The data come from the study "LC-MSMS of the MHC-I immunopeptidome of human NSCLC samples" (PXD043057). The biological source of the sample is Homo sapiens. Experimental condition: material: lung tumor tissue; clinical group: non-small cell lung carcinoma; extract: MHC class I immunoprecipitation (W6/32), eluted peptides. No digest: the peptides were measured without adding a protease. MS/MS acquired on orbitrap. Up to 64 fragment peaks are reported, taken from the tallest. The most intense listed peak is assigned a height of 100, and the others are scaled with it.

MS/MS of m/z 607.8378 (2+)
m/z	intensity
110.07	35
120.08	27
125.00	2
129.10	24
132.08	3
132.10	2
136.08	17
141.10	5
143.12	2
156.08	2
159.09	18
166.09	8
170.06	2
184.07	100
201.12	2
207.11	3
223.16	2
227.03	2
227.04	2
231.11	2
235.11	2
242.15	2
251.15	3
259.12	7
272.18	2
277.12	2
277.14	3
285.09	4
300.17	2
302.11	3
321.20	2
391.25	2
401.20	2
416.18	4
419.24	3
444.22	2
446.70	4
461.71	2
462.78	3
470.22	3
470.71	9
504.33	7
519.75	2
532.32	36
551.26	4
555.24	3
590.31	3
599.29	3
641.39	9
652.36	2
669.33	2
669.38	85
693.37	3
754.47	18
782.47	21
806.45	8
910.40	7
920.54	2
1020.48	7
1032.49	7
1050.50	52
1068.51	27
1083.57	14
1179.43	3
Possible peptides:
1) RYVIHLWDL [98%]
Modified residues: none
Theoretical neutral mass: 1213.6608 Da
Precursor mass error: +0.2 ppm
Bond coverage: 5 of 8
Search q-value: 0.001
From protein: E3 ubiquitin-protein ligase AMFR (AMFR, Q9UKV5)
Position in protein: 236-244
Fragment annotation:
132.10	y1 +L
419.24	b3 +RYV
532.32	b4 +I
669.38	b5 +H
782.47	b6 +L
1083.57	b8 +WD
652.36	b5-NH3
391.25	a3
504.33	a4
641.39	a5
754.47	a6
110.07	Imm-H
136.08	Imm-Y
159.09	Imm-W